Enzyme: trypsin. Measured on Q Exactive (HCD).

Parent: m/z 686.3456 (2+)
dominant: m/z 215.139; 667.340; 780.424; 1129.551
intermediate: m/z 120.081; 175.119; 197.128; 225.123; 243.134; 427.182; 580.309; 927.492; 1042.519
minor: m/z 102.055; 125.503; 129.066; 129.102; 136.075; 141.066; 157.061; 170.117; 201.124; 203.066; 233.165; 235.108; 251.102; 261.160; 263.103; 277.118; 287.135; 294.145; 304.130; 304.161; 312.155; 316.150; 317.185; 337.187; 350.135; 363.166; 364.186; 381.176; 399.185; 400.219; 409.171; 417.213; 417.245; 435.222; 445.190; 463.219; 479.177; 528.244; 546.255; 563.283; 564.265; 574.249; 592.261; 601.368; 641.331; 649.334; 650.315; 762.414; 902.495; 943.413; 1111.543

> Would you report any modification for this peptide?
Yes, list deamidation on Q10.

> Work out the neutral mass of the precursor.
Applying (m/z − 1.00728) × 2 yields 1370.677 Da.

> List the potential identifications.
ELSDFISYLQ[+0.9840]R
Probability correct: 0.99

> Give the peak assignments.
175.119 = y1 +R | 304.161 = y2 +Q[+0.9840] | 417.245 = y3 +L | 580.309 = y4 +Y | 667.340 = y5 +S | 780.424 = y6 +I | 927.492 = y7 +F | 1042.519 = y8 +D | 1129.551 = y9 +S | 243.134 = b2 +EL | 445.190 = b4 +SD | 592.261 = b5 +F | 287.135 = y2-NH3 | 400.219 = y3-NH3 | 563.283 = y4-NH3 | 649.334 = y5-H2O | 650.315 = y5-NH3 | 762.414 = y6-H2O | 1111.543 = y9-H2O | 225.123 = b2-H2O | 312.155 = b3-H2O | 427.182 = b4-H2O | 574.249 = b5-H2O | 102.055 = a1 | 215.139 = a2 | 564.265 = a5 | 201.124 = LS internal | 203.066 = SD internal | 233.165 = FI-CO internal | 235.108 = DF-CO internal | 251.102 = SY internal | 261.160 = FI internal | 263.103 = DF internal | 316.150 = LSD internal | 350.135 = SDF internal | 364.186 = ISY internal | 463.219 = LSDF internal | 120.081 = Imm-F | 136.075 = Imm-Y

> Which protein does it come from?
Protein disulfide-isomerase A3 (PDIA3, P30101), residues 472 to 482.

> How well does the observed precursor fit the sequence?
m/z (calc) = 686.3432; error = +3.5 ppm.

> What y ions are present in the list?
y1, y2, y3, y4, y5, y6, y7, y8 and y9.

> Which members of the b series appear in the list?
b2, b4 and b5.